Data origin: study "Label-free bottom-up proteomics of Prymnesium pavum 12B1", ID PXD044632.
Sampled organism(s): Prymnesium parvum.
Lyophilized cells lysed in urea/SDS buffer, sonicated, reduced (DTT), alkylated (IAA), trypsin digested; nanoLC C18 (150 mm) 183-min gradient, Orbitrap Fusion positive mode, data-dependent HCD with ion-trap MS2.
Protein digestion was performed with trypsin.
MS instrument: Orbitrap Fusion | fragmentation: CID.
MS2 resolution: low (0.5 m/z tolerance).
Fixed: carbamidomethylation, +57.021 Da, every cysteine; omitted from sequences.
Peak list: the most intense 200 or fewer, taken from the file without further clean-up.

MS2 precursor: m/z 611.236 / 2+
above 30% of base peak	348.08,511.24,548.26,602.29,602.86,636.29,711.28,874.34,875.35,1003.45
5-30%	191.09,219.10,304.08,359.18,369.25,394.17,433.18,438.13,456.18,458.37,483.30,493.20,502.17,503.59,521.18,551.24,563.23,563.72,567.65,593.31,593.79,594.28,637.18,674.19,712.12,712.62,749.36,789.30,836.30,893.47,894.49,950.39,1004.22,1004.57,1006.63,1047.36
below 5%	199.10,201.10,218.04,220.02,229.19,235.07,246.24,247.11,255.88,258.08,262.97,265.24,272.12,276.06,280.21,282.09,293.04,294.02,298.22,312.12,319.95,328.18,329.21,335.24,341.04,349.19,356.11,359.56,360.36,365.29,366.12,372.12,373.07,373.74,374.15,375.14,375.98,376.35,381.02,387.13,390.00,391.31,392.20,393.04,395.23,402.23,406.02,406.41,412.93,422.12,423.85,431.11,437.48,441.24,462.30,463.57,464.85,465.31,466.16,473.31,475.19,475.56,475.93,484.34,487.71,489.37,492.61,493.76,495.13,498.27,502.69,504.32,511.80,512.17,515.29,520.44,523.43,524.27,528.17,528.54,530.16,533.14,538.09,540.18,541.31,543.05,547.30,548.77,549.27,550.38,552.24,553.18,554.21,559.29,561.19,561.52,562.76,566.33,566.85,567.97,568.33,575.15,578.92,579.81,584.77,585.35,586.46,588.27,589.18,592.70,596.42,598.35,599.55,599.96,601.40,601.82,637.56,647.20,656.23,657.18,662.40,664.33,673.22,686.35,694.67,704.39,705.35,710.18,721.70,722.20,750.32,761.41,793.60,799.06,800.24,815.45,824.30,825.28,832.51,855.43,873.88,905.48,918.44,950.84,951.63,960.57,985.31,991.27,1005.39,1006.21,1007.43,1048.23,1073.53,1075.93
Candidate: SMEYYDEER
Reliability: 99%
Elemental formula: C51H72N12O21S; Monoisotopic mass: 1220.4656 Da; Share of listed intensity explained: 44%; Bond coverage: 7 of 8; Protein's organism: Prymnesium parvum; Residues the ladder does not order: S1-M2
Annotated peaks:
191.09  a2
201.10  b2-H2O
219.10  b2
304.08  y2
348.08  b3
433.18  y3
438.13  y6++
502.17  y7++
511.24  b4
530.16  y4-H2O
548.26  y4
602.29  prec-H2O++
656.23  b5-H2O
657.18  b5-H2O iso1
674.19  b5
711.28  y5
712.12  y5 iso1
789.30  b6
874.34  y6
875.35  y6 iso1
1003.45  y7
1047.36  b8
1048.23  b8 iso1